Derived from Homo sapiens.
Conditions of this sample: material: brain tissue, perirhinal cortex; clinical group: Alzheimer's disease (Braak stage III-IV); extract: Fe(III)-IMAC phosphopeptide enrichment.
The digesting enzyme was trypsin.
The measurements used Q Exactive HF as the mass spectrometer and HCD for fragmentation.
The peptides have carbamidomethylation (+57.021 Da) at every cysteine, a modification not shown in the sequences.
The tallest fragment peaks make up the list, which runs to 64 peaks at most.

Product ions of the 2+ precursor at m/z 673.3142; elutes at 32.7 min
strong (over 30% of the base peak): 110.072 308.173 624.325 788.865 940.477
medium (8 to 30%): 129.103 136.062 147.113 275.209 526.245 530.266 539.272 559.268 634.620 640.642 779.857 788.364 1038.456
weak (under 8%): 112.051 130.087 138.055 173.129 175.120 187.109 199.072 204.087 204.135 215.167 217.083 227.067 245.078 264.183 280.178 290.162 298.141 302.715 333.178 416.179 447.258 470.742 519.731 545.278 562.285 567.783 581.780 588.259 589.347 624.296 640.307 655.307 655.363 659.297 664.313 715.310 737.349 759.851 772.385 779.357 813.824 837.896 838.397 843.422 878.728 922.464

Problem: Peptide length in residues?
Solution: Number of residues: 12.

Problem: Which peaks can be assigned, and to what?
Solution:
- y1+, 147.113
- y2+, 204.135
- y3+, 333.178
- y9+, 1038.456
- y9++, 519.731
- y10++, 588.259
- b3+, 308.173
- b6+, 589.347
- y1-H2O+, 129.103
- y1-NH3+, 130.087
- y2-NH3+, 187.109
- y6-H3PO4+, 659.297
- y7-H3PO4+, 772.385
- y8-H3PO4+, 843.422
- y9-H3PO4+, 940.477
- y9-H3PO4++, 470.742
- y10-H3PO4++, 539.272
- y11-H3PO4++, 567.783
- b3-H2O+, 290.162
- a3+, 280.178
- prec-H3PO4++, 624.325
- prec-H2O++, 664.313
- Imm-H, 110.072

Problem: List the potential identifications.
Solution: LGHPALS[+79.9663]QEEGK, very strong, 99%

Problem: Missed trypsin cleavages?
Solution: Zero.

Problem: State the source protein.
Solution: Liprin-alpha-4 (PPFIA4, O75335), residues 713 to 724.

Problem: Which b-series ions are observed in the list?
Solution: b3 and b6.